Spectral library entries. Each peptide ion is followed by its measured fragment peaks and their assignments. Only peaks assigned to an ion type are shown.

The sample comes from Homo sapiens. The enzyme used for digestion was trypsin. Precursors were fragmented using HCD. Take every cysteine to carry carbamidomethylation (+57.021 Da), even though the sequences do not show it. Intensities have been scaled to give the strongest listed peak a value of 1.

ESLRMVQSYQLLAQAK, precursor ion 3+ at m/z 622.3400
peak_mz:129.103 | rel_int:0.098 | id:y1-H2O
peak_mz:136.076 | rel_int:0.966 | id:immonium Y
peak_mz:147.113 | rel_int:0.078 | id:y1
peak_mz:200.104 | rel_int:0.071 | id:int. AQ
peak_mz:200.141 | rel_int:0.065 | id:y2-H2O
peak_mz:218.151 | rel_int:0.087 | id:y2
peak_mz:223.108 | rel_int:0.259 | id:int. SY-CO
peak_mz:251.103 | rel_int:0.088 | id:int. SY
peak_mz:292.130 | rel_int:0.066 | id:int. YQ
peak_mz:313.189 | rel_int:0.088 | id:int. LAQ
peak_mz:328.200 | rel_int:0.074 | id:y3-H2O
peak_mz:329.184 | rel_int:0.073 | id:y3-NH3
peak_mz:346.210 | rel_int:0.211 | id:y3
peak_mz:349.688 | rel_int:0.092 | id:b6-H2O++
peak_mz:417.248 | rel_int:0.708 | id:y4
peak_mz:457.233 | rel_int:0.192 | id:b8-H2O++
peak_mz:457.726 | rel_int:0.068 | id:b8-NH3++
peak_mz:466.241 | rel_int:0.083 | id:b8++
peak_mz:468.256 | rel_int:0.246 | id:b4-H2O
peak_mz:530.332 | rel_int:0.776 | id:y5
peak_mz:539.261 | rel_int:0.061 | id:b9-NH3++
peak_mz:599.304 | rel_int:0.344 | id:b5-H2O
peak_mz:617.317 | rel_int:0.062 | id:b5
peak_mz:643.417 | rel_int:1.000 | id:y6
peak_mz:698.371 | rel_int:0.437 | id:b6-H2O
peak_mz:716.372 | rel_int:0.329 | id:b6
peak_mz:754.458 | rel_int:0.499 | id:y7-NH3
peak_mz:771.476 | rel_int:0.567 | id:y7
peak_mz:826.422 | rel_int:0.187 | id:b7-H2O
peak_mz:844.435 | rel_int:0.298 | id:b7
peak_mz:903.470 | rel_int:0.069 | id:a8
peak_mz:913.459 | rel_int:0.466 | id:b8-H2O
peak_mz:931.473 | rel_int:0.502 | id:b8
peak_mz:934.536 | rel_int:0.274 | id:y8
peak_mz:1021.575 | rel_int:0.099 | id:y9
peak_mz:1094.535 | rel_int:0.251 | id:b9
How sure: confident, 99%

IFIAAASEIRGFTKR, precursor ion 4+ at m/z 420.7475
peak_mz:115.088 | rel_int:0.126 | id:int. AA-CO
peak_mz:120.082 | rel_int:0.721 | id:immonium F
peak_mz:143.083 | rel_int:0.096 | id:int. AA
peak_mz:157.109 | rel_int:0.022 | id:y1-H2O
peak_mz:157.135 | rel_int:0.233 | id:int. IA-CO
peak_mz:158.093 | rel_int:0.033 | id:y1-NH3
peak_mz:175.120 | rel_int:0.574 | id:y1
peak_mz:185.130 | rel_int:0.182 | id:int. IA
peak_mz:214.120 | rel_int:0.025 | id:int. AAA
peak_mz:217.084 | rel_int:0.028 | id:int. SE
peak_mz:233.166 | rel_int:1.000 | id:a2
peak_mz:256.167 | rel_int:0.051 | id:int. IAA
peak_mz:261.162 | rel_int:0.324 | id:b2
peak_mz:303.216 | rel_int:0.035 | id:y2
peak_mz:332.199 | rel_int:0.049 | id:int. FIA
peak_mz:403.237 | rel_int:0.034 | id:int. FIAA
peak_mz:430.763 | rel_int:0.049 | id:y7-NH3++
peak_mz:439.275 | rel_int:0.322 | id:y7++
peak_mz:486.272 | rel_int:0.023 | id:int. SEIR
peak_mz:495.289 | rel_int:0.023 | id:y8-NH3++
peak_mz:503.797 | rel_int:0.064 | id:y8++
peak_mz:538.803 | rel_int:0.043 | id:y9-NH3++
peak_mz:547.313 | rel_int:0.269 | id:y9++
peak_mz:573.826 | rel_int:0.032 | id:y10-H2O++
peak_mz:574.321 | rel_int:0.068 | id:y10-NH3++
peak_mz:582.832 | rel_int:0.347 | id:y10++
peak_mz:590.346 | rel_int:0.022 | id:y5-H2O
peak_mz:591.332 | rel_int:0.024 | id:y5-NH3
peak_mz:608.355 | rel_int:0.141 | id:y5
peak_mz:609.351 | rel_int:0.091 | id:y11-H2O++
peak_mz:609.841 | rel_int:0.090 | id:y11-NH3++
peak_mz:618.351 | rel_int:0.729 | id:y11++
peak_mz:644.864 | rel_int:0.055 | id:y12-H2O++
peak_mz:645.360 | rel_int:0.098 | id:y12-NH3++
peak_mz:653.869 | rel_int:0.853 | id:y12++
peak_mz:710.412 | rel_int:0.025 | id:y13++
peak_mz:747.433 | rel_int:0.042 | id:y6-NH3
peak_mz:860.516 | rel_int:0.030 | id:y7-NH3
How sure: confident, 99%

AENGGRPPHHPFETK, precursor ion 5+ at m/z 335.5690
peak_mz:110.072 | rel_int:1.000 | id:immonium H
peak_mz:120.081 | rel_int:0.093 | id:immonium F
peak_mz:129.103 | rel_int:0.231 | id:y1-H2O
peak_mz:130.087 | rel_int:0.134 | id:y1-NH3
peak_mz:147.113 | rel_int:0.179 | id:y1
peak_mz:173.093 | rel_int:0.321 | id:a2
peak_mz:201.088 | rel_int:0.138 | id:b2
peak_mz:217.134 | rel_int:0.197 | id:int. PF-CO
peak_mz:230.151 | rel_int:0.084 | id:y2-H2O
peak_mz:235.120 | rel_int:0.127 | id:int. PH
peak_mz:245.129 | rel_int:0.149 | id:int. PF
peak_mz:248.161 | rel_int:0.375 | id:y2
peak_mz:271.153 | rel_int:0.053 | id:int. GGR
peak_mz:277.120 | rel_int:0.048 | id:int. FE
peak_mz:302.162 | rel_int:0.058 | id:y5-H2O++
peak_mz:311.166 | rel_int:0.593 | id:y5++
peak_mz:359.193 | rel_int:0.220 | id:y3-H2O
peak_mz:374.171 | rel_int:0.185 | id:int. PFE
peak_mz:377.203 | rel_int:0.099 | id:y3
peak_mz:379.696 | rel_int:0.115 | id:y6++
peak_mz:434.896 | rel_int:0.049 | id:y11+++
peak_mz:435.232 | rel_int:0.050 | id:y11+++ 13C
peak_mz:448.229 | rel_int:0.063 | id:y7++
peak_mz:453.903 | rel_int:0.205 | id:y12+++
peak_mz:475.221 | rel_int:0.070 | id:int. PFET
peak_mz:496.752 | rel_int:0.059 | id:y8++
peak_mz:524.273 | rel_int:0.333 | id:y4
peak_mz:621.326 | rel_int:0.507 | id:y5
peak_mz:740.376 | rel_int:0.073 | id:y6-H2O
How sure: confident, 99%